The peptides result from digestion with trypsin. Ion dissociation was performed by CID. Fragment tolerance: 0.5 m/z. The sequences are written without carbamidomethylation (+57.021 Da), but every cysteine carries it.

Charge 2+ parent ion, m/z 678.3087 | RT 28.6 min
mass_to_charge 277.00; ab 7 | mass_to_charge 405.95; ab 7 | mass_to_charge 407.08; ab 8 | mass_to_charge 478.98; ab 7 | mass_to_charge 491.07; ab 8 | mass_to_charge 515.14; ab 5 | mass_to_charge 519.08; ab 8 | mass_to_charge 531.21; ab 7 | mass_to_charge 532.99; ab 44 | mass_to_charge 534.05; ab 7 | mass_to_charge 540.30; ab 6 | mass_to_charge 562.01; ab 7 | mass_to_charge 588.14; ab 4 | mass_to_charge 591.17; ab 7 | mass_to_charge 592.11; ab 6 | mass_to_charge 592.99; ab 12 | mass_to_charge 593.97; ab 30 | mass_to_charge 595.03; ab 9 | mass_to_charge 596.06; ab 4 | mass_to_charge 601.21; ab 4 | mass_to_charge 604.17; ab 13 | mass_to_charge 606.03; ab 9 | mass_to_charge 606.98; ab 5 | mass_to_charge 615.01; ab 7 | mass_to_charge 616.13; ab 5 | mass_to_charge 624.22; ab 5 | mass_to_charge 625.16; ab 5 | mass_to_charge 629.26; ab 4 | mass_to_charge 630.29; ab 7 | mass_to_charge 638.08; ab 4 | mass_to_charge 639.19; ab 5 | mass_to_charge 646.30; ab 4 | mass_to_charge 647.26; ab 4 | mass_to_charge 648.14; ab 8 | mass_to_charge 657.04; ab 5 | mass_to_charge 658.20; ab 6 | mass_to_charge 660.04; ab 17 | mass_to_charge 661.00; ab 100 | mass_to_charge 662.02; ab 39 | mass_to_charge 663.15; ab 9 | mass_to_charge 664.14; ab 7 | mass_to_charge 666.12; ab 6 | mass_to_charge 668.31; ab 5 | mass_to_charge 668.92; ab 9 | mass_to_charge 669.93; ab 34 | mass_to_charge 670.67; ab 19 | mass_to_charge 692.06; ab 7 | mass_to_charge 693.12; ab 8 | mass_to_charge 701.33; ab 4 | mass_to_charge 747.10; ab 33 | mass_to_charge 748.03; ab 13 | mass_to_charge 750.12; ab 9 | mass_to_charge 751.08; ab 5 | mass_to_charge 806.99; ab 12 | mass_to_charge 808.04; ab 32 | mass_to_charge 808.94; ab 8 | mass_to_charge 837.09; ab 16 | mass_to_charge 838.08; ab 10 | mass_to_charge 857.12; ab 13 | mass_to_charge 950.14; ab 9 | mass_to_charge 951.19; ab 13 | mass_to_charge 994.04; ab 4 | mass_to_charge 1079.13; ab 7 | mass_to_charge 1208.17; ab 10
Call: FEELSSTANSDR
P(correct): 99%
Modifications: none
Formula: C55H86N16O24
Monoisotopic mass: 1354.6001 Da
Error: +2.0 ppm
Bonds covered: 7 of 11
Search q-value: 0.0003
Residues the ladder does not order: A8-R12
Identified fragments:
mass_to_charge 277.00; ab 7; annotation b2 | mass_to_charge 405.95; ab 7; annotation b3 | mass_to_charge 407.08; ab 8; annotation unknown | mass_to_charge 478.98; ab 7; annotation unknown | mass_to_charge 491.07; ab 8; annotation y4 or a4 | mass_to_charge 515.14; ab 5; annotation unknown | mass_to_charge 519.08; ab 8; annotation b4 | mass_to_charge 531.21; ab 7; annotation unknown | mass_to_charge 532.99; ab 44; annotation unknown | mass_to_charge 534.05; ab 7; annotation unknown | mass_to_charge 540.30; ab 6; annotation unknown | mass_to_charge 562.01; ab 7; annotation y5 | mass_to_charge 588.14; ab 4; annotation b5-H2O | mass_to_charge 591.17; ab 7; annotation unknown | mass_to_charge 592.11; ab 6; annotation unknown | mass_to_charge 592.99; ab 12; annotation unknown | mass_to_charge 593.97; ab 30; annotation unknown | mass_to_charge 595.03; ab 9; annotation unknown | mass_to_charge 596.06; ab 4; annotation unknown | mass_to_charge 601.21; ab 4; annotation unknown | mass_to_charge 604.17; ab 13; annotation unknown | mass_to_charge 606.03; ab 9; annotation b5 | mass_to_charge 606.98; ab 5; annotation unknown | mass_to_charge 615.01; ab 7; annotation unknown | mass_to_charge 616.13; ab 5; annotation unknown | mass_to_charge 624.22; ab 5; annotation unknown | mass_to_charge 625.16; ab 5; annotation unknown | mass_to_charge 629.26; ab 4; annotation unknown | mass_to_charge 630.29; ab 7; annotation unknown | mass_to_charge 638.08; ab 4; annotation unknown | mass_to_charge 639.19; ab 5; annotation unknown | mass_to_charge 646.30; ab 4; annotation unknown | mass_to_charge 647.26; ab 4; annotation unknown | mass_to_charge 648.14; ab 8; annotation unknown | mass_to_charge 657.04; ab 5; annotation unknown | mass_to_charge 658.20; ab 6; annotation unknown | mass_to_charge 660.04; ab 17; annotation unknown | mass_to_charge 661.00; ab 100; annotation unknown | mass_to_charge 662.02; ab 39; annotation unknown | mass_to_charge 663.15; ab 9; annotation unknown | mass_to_charge 664.14; ab 7; annotation unknown | mass_to_charge 666.12; ab 6; annotation unknown | mass_to_charge 668.31; ab 5; annotation unknown | mass_to_charge 668.92; ab 9; annotation prec-H2O 2+ | mass_to_charge 669.93; ab 34; annotation prec-NH3 2+ | mass_to_charge 670.67; ab 19; annotation unknown | mass_to_charge 692.06; ab 7; annotation unknown | mass_to_charge 693.12; ab 8; annotation b6 | mass_to_charge 701.33; ab 4; annotation unknown | mass_to_charge 747.10; ab 33; annotation unknown | mass_to_charge 748.03; ab 13; annotation unknown | mass_to_charge 750.12; ab 9; annotation y7 | mass_to_charge 751.08; ab 5; annotation y7 isotope | mass_to_charge 806.99; ab 12; annotation unknown | mass_to_charge 808.04; ab 32; annotation unknown | mass_to_charge 808.94; ab 8; annotation unknown | mass_to_charge 837.09; ab 16; annotation y8 | mass_to_charge 838.08; ab 10; annotation y8 isotope | mass_to_charge 857.12; ab 13; annotation unknown | mass_to_charge 950.14; ab 9; annotation y9 | mass_to_charge 951.19; ab 13; annotation a9 | mass_to_charge 994.04; ab 4; annotation unknown | mass_to_charge 1079.13; ab 7; annotation y10 | mass_to_charge 1208.17; ab 10; annotation y11